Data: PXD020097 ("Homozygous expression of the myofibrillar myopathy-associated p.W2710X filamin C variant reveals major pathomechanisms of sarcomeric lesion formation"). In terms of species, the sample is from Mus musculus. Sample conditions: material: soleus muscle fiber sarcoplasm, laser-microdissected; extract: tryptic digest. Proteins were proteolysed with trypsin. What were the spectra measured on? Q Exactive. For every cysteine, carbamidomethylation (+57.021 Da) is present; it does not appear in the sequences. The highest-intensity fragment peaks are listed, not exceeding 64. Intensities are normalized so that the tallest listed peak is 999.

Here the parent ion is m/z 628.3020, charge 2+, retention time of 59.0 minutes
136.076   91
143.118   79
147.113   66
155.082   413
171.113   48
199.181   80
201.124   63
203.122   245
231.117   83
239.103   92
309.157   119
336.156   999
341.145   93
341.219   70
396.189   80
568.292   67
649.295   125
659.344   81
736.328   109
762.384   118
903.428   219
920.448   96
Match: SPPNPENIAPGY (good, 85%)
Elemental formula: C56H82N14O19 | Theoretical neutral mass: 1254.5881 Da | Precursor error: +1.1 ppm | Intensity explained: 71% | From protein: Myozenin-2 (Myoz2, Q9JJW5) | Protein positions: 116-127 | Measured neutral mass: 1254.589 Da
Matched peaks: 239.103 y2 | 336.156 y3 | 396.189 b4 | 736.328 b7 | 920.448 b9 | 903.428 b9-NH3 | 155.082 PG internal | 309.157 PPN internal | 341.145 NPE internal | 649.295 PPNPEN internal | 136.076 immonium Y